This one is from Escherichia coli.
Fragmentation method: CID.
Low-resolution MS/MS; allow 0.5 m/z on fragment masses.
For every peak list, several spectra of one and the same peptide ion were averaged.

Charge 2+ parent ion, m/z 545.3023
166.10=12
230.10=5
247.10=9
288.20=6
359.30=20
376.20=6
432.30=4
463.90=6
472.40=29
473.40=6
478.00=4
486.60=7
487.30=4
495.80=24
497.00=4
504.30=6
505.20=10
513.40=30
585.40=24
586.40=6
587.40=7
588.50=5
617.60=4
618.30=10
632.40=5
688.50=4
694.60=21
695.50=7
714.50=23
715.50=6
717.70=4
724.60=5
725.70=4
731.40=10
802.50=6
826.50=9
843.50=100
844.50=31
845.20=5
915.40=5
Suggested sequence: VM[+15.9949]EEILALR
Conf.: very high, 99%
Mods: oxidation on M2 | Elemental formula: C47H84N12O15S | Monoisotopic mass: 1088.5900 Da | Cleavages seen: 8 of 8 | Protein: Oligopeptidase A (prlC, P27298) | Position in protein: 258-266 | Residues whose order the peaks leave open: none
What each peak is:
166.10=12 ?
230.10=5 b2-NH3
247.10=9 b2
288.20=6 y2
359.30=20 y3
376.20=6 b3
432.30=4 ?
463.90=6 ?
472.40=29 y4
473.40=6 y4 M+1
478.00=4 ?
486.60=7 ?
487.30=4 ?
495.80=24 y8^2
497.00=4 ?
504.30=6 ?
505.20=10 b4
513.40=30 ?
585.40=24 y5
586.40=6 y5 M+1
587.40=7 ?
588.50=5 ?
617.60=4 ?
618.30=10 b5
632.40=5 ?
688.50=4 ?
694.60=21 ?
695.50=7 ?
714.50=23 y6
715.50=6 y6 M+1
717.70=4 ?
724.60=5 ?
725.70=4 ?
731.40=10 b6
802.50=6 b7
826.50=9 y7-NH3
843.50=100 y7
844.50=31 y7 M+1
845.20=5 ?
915.40=5 b8